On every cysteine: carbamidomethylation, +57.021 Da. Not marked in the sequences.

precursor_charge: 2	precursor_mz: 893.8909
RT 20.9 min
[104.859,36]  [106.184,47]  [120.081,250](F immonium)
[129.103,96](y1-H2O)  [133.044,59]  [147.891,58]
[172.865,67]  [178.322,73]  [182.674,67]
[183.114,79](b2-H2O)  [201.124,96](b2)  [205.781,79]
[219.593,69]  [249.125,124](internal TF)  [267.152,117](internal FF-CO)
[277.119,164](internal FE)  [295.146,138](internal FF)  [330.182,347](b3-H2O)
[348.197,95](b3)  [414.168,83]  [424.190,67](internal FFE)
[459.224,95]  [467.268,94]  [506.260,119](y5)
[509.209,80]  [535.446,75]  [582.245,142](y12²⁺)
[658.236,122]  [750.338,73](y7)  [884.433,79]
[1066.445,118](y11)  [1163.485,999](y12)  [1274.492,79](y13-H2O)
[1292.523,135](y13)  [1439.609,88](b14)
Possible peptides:
- VTFFEPGSGDEN[Deamidated]GTSNK (confidence 0.55)
- VTFFEPGSGDENGTSN[Deamidated]K (confidence 0.35)
These differ only in where the modification sits.
Source protein: Double-stranded RNA-binding protein Staufen homolog 1 (STAU1, O95793); Residues: 383-399; Species: Homo sapiens; Observed mass: 1785.767 Da

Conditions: Origin (species): Homo sapiens. The sample: strain: HepG2; material: cell lysate; extract: biotinylated RNA probe streptavidin pull-down; fraction: gel band 05. Protease for the digest: trypsin. Recorded on Orbitrap Fusion Lumos.